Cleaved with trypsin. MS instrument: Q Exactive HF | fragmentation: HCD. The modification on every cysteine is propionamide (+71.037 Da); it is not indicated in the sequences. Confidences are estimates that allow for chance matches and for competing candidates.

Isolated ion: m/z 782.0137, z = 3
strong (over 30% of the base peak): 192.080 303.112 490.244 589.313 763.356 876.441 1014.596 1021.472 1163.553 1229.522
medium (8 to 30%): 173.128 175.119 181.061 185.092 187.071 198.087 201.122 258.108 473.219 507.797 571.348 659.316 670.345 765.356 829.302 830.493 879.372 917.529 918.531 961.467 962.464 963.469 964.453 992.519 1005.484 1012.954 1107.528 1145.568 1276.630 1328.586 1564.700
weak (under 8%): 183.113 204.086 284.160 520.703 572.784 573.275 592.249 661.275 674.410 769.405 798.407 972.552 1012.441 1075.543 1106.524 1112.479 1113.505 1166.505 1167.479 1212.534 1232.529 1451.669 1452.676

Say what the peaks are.
175.119 [y1]; 490.244 [y4]; 589.313 [y5]; 763.356 [y6]; 876.441 [y7]; 1005.484 [y8]; 1106.524 [y9]; 1163.553 [y10]; 1276.630 [y11]; 1021.472 [y17^2]; 303.112 [b2]; 473.219 [y4-NH3]; 573.275 [y10-H2O^2]; 1012.954 [y17-NH3^2]; 661.275 [b11-H2O^2]; 592.249 [int(PNEHN)]

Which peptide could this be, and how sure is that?
CQPNEHNCLGTELCVPMSR (99%)

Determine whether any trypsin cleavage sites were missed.
None.

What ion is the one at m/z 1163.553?
The identity of the m/z 1163.553 peak is y10: the last 10 residues (GTELCVPMSR), charge 1+.

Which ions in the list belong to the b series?
b2.